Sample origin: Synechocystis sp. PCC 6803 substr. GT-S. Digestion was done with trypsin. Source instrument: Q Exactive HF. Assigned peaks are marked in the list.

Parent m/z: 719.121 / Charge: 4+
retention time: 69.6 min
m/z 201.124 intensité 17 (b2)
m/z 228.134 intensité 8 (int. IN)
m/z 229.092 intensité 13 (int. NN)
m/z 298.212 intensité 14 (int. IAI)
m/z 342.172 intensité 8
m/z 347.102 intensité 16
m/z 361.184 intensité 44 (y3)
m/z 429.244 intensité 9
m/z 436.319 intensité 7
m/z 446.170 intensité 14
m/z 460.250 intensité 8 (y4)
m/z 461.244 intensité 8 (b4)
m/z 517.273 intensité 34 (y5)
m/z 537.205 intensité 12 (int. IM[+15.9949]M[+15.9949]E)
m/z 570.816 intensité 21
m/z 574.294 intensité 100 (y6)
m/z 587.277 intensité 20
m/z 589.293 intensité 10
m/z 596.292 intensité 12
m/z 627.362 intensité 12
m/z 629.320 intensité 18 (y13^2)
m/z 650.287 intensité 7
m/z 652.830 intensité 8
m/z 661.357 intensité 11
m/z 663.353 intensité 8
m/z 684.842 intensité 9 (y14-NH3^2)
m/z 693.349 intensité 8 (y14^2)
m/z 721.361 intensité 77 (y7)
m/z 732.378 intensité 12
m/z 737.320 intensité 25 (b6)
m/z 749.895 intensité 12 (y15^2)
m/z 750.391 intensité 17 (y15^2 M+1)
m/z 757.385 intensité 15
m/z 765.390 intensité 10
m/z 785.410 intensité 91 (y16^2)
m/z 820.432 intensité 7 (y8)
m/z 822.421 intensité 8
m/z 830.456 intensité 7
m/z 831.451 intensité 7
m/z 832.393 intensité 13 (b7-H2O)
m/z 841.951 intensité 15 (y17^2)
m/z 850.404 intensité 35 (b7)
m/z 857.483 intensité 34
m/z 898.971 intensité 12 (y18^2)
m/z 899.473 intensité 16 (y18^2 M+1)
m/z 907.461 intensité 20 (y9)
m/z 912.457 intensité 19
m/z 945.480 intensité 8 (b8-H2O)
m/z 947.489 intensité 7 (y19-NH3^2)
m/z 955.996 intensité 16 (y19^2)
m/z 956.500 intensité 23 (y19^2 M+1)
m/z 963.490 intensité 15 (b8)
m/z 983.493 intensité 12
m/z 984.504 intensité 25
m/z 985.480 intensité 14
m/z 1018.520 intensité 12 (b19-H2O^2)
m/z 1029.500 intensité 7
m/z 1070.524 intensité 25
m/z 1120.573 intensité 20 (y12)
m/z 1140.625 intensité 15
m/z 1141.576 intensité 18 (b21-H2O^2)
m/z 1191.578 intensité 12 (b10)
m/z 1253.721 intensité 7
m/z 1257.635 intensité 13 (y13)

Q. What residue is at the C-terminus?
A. R, that is, arginine.

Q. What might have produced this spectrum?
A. TVIM[+15.9949]M[+15.9949]ELINNIAIQHGGVSVFGGVGER (0.99)

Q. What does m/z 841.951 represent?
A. That peak, m/z 841.951, is y17^2: the last 17 residues (IAIQHGGVSVFGGVGER), charge 2+.

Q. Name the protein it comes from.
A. ATP synthase subunit beta (atpD, P26527), residues 169 to 195.

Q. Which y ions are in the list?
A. y3, y4, y5, y6, y7, y8, y9, y12, y13, y14, y15, y16, y17, y18 and y19.

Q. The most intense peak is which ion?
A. The peak at m/z 574.294 comes from y6, that is, the last 6 residues (GGVGER), charge 1+.